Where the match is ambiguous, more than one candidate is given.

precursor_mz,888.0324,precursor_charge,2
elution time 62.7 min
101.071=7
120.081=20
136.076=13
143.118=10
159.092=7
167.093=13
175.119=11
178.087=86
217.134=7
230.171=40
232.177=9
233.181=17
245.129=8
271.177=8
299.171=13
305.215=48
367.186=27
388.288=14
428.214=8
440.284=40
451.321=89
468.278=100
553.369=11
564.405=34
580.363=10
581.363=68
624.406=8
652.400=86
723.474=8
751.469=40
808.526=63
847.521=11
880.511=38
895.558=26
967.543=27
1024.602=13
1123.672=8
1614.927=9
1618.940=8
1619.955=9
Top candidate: [TMTpro]-YLAVESPFLK[TMTpro] - confident
Modifications: a TMTpro tag on the N-terminus and a TMTpro tag on K10 | Theoretical neutral mass: 1774.0526 Da | Explained intensity: 70% | Bond coverage: 8 of 9 | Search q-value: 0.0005 | From protein: Carnitine O-palmitoyltransferase 1, liver isoform (CPT1A, P50416) | Position in protein: 666-675 | Organism: Homo sapiens | Order taken from the database: P7-F8
Peak labels:
468.278: b_1
451.321: y_1
652.400: b_3
581.363: b_2
808.526: y_4
305.215: cleaved tag
440.284: a_1
751.469: b_4
880.511: b_5
564.405: y_2
967.543: b_6
895.558: y_5
120.081: immonium F
1024.602: y_6
136.076: immonium Y
553.369: a_2
1123.672: y_7
245.129: PF internal
624.406: a_3
723.474: a_4
217.134: PF-CO internal

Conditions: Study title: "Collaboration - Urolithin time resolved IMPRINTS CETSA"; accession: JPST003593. The sample derives from Homo sapiens. The sample: strain: HEK293; material: cells; fraction: 18. Protease used: trypsin. Tandem mass spectra were obtained on Q Exactive by means of HCD fragmentation.